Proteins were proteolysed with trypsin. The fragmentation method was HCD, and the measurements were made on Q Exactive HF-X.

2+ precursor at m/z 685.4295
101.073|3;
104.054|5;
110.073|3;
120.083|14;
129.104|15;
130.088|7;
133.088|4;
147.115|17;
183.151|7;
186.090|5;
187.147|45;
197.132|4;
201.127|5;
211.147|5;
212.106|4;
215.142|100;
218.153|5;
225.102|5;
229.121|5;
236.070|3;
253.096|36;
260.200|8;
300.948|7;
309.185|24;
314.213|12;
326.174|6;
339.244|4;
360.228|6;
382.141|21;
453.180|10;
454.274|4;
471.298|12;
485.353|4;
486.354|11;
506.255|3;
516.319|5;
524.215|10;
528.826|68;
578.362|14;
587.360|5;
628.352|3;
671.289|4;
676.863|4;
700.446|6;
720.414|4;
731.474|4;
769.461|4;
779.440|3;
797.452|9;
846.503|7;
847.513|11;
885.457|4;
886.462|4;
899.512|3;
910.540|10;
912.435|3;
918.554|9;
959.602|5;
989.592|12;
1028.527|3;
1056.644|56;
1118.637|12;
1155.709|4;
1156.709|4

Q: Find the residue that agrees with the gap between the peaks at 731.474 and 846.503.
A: The distance between the peaks is 115.029, which fits the residue mass of aspartate (D), 115.027.

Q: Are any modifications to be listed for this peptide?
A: No reportable modification.

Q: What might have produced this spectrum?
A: TLVPLDKETILK [0.99]

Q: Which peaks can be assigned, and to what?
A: 215.142 (b2) | 528.826 (y9(2+)) | 1056.644 (y9) | 187.147 (a2) | 147.115 (y1) | 129.104 (y1-H2O) | 578.362 (y10(2+)) | 314.213 (b3) | 471.298 (y8-H2O(2+)) | 260.200 (y2) | 183.151 (int PL-CO) | 846.503 (y7) | 130.088 (y1-NH3) | 326.174 (int PLD) | 229.121 (int LD) | 201.127 (int LD-CO) | 211.147 (int PL) | 731.474 (y6) | 1156.709 (y10 isotope) | 1155.709 (y10) | 454.274 (int PLDK) | 197.132 (b2-H2O)
Apparently also in the isolation window: DHEAAFLAGVAAAK, charge 2, m/z 685.87; its peaks: 218.153 (y2) | 253.096 (b2) | 360.228 (y4) | 382.141 (b3) | 453.180 (b4) | 516.319 (y6) | 524.215 (b5) | 587.360 (y7) | 671.289 (b6) | 700.446 (y8) | 847.513 (y9) | 912.435 (b9) | 918.554 (y10) | 989.592 (y11) | 1118.637 (y12)